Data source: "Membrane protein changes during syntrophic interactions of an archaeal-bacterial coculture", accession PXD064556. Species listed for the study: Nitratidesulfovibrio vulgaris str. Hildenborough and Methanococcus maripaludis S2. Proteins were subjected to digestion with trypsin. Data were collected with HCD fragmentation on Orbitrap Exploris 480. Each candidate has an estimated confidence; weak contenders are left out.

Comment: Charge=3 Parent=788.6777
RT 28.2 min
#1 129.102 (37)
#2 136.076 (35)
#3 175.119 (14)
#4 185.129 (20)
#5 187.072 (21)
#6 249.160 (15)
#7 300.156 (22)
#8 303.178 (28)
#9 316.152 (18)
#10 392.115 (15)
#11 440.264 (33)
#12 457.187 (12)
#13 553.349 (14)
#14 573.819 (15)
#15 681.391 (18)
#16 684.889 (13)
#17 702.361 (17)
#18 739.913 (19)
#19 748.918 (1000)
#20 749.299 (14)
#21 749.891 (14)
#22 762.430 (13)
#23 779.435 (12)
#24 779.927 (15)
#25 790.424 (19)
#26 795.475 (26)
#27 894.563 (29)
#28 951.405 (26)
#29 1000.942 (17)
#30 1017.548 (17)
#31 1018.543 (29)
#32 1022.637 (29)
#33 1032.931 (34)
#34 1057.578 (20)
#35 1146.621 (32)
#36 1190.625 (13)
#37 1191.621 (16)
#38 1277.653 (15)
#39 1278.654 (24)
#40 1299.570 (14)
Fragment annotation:
175.119	y1
303.178	y2
951.405	y15++
1032.931	y16++
187.072	b2
300.156	b3
1299.570	b11
1000.942	y16-CH4SO++
136.076	Imm-Y
Peptide: DAIYNEEMVSFENKEM[Oxidation]DQR [high, 85%]; alternatively DAIYNEEM[Oxidation]VSFENKEMDQR [very low, 5%]
Modifications: oxidation on M16
From protein: Argininosuccinate synthase (argG, P61527)
Protein positions: 357-375
Organism: Methanococcus maripaludis
Neutral mass: 2363.011 Da
Stretches of unproven order: D1-A2, N5-F11, E12-D17